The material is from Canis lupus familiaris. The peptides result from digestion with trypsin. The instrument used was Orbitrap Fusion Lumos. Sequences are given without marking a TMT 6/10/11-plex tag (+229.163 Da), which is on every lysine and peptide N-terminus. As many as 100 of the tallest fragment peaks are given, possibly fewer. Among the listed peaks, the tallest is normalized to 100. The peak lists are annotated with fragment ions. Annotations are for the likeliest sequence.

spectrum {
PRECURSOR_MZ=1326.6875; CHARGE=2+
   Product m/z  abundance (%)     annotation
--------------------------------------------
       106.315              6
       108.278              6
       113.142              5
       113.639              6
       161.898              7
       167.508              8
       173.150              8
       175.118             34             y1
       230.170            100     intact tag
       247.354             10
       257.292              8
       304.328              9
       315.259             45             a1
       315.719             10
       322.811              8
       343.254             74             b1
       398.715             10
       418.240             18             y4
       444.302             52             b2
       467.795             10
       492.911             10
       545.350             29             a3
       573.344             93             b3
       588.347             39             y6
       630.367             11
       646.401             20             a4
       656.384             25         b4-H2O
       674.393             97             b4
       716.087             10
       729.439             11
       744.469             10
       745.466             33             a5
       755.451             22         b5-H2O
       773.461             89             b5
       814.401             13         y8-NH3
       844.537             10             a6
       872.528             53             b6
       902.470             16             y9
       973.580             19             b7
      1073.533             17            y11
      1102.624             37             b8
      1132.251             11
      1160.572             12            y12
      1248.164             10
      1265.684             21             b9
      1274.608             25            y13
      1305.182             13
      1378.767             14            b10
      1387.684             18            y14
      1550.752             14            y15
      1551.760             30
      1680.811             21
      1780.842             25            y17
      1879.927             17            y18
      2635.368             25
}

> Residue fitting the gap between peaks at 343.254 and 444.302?
The residue mass of threonine (T) is 101.048, which matches the gap of 101.048.

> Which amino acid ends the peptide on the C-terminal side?
Arginine (R).

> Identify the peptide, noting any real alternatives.
LTETVVTEYLNSGNANEAVSGVR - secure

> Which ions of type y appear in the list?
y1, y4, y6, y9, y11, y12, y13, y14, y15, y17 and y18.